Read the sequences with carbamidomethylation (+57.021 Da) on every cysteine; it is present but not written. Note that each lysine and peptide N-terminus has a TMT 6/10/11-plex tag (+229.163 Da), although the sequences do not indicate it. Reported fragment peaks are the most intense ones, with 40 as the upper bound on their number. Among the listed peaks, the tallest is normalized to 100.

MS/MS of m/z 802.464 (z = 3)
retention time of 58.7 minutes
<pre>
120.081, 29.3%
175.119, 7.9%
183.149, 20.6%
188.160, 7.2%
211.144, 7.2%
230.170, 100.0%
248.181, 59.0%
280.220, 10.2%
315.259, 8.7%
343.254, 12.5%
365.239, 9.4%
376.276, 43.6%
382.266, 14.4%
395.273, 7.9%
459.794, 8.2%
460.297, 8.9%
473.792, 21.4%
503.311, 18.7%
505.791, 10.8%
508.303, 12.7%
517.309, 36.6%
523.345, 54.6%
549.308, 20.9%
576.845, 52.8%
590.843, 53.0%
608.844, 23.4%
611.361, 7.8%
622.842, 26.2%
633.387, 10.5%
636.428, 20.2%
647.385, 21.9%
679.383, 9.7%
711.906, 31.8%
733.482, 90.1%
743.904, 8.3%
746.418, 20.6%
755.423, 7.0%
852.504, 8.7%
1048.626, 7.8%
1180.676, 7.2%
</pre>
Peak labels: 376.276 is y1+, 523.345 is y2+, 636.428 is y3+, 733.482 is y4+, 460.297 is y6++, 1048.626 is y7+, 505.791 is b4++, 549.308 is b5++, 622.842 is b6++, 679.383 is b7++, 743.904 is b8++, 1180.676 is b6-CH4SO+, 120.081 is immonium F, 230.170 is whole tag
Candidate: KM(+15.99)FESFIESVPLFK
Probability correct: 0.99
Modified residues: oxidation on M2; Formula: C106[13C]12H184N19[15N]3O28S; Explained intensity: 47%; Backbone bonds with an ion: 9 of 13; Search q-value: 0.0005; Protein match: cAMP-dependent protein kinase type II-alpha regulatory subunit (Prkar2a, P12368); Protein positions: 247-260; Protein's organism: Rattus norvegicus

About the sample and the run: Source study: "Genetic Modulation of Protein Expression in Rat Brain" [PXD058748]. The origin of the sample is Rattus norvegicus. Whole brain lysed in urea, Lys-C and trypsin digestion, 11-plex or 16-plex TMT labelling, offline basic reversed-phase fractionation, acidic LC-MS/MS on Orbitrap Fusion. Proteolysis was carried out with trypsin. Acquisition: HCD on Orbitrap Fusion.